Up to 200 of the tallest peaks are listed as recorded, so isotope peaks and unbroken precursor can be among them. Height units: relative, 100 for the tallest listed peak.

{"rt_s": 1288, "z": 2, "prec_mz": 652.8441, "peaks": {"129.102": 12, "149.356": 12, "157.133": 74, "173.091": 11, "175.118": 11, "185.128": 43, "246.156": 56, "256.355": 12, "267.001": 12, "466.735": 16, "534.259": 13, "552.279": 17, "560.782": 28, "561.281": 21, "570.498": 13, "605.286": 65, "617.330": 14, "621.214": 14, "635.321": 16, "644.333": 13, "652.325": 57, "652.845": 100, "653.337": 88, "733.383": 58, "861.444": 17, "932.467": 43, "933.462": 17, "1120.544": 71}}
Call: ALSTAQKTEEAR (near certain, 99%)
Modified residues: none; Bond coverage: 8 of 11; Organism: Homo sapiens; Observed mass: 1303.674 Da
Interpreted peaks: a2 157.13; TA internal 173.09; y1 175.12; b2 185.13; y2 246.16; y8++ 466.74; y10++ 560.78; y10++ M+1 561.28; y5 605.29; y11++ 617.33; precursor-NH3++ 644.33; precursor++ 652.85; y6 733.38; y7 861.44; y8 932.47; y8 M+1 933.46; y10 1120.54

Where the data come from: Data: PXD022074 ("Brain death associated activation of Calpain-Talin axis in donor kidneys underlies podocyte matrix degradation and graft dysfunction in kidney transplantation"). The biological material was derived from Homo sapiens. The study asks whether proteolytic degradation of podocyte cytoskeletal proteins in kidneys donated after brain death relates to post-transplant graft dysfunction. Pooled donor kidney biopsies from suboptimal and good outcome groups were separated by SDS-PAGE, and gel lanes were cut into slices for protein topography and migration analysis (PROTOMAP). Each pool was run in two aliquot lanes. Sample details: run type: fraction series; material: kidney cortex biopsy, pooled; fraction: gel slice 04. Proteins were cut into peptides with trypsin. The spectra were recorded on Q Exactive HF.